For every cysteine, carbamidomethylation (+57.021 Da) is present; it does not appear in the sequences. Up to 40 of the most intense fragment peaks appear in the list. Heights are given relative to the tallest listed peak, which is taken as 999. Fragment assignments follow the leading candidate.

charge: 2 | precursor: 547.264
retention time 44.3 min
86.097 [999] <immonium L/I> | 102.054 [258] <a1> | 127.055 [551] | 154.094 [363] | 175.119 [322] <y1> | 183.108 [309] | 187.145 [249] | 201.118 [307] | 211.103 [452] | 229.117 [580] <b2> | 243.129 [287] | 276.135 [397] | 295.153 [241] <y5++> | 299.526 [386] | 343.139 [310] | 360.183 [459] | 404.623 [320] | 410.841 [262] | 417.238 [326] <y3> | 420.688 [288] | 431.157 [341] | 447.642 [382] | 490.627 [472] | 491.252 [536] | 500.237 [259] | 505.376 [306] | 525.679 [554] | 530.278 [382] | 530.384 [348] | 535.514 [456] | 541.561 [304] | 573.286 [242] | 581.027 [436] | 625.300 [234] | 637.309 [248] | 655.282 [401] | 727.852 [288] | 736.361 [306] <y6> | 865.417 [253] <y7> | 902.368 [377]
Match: EVEFDGEIR (almost certain, 98%)
Matched intensity: 22%
Protein's organism: Haloferax mediterranei
Measured neutral mass: 1092.513 Da
Order not fixed by the main ion series: E1-V2, D5-G6, E7-I8

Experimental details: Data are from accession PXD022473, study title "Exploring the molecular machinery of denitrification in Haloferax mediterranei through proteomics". Material from Haloferax mediterranei ATCC 33500 was analysed. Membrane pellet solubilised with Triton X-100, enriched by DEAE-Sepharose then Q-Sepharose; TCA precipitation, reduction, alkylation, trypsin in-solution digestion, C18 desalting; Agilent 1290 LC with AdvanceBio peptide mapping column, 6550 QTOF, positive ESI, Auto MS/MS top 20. Sample details: strain: R-4 (ATCC 33500); material: membrane fraction (detergent micelles); genotype: wild type; treatment: anaerobic with 50 mM nitrate (denitrifying); time: 6 days anaerobic incubation; medium: 20% salt water with 0.5% yeast extract; extract: Triton X-100 solubilised membrane proteins; method: reversed-phase peptide LC, positive ESI QTOF, Auto MS/MS. Protease: trypsin. Fragmentation: CID.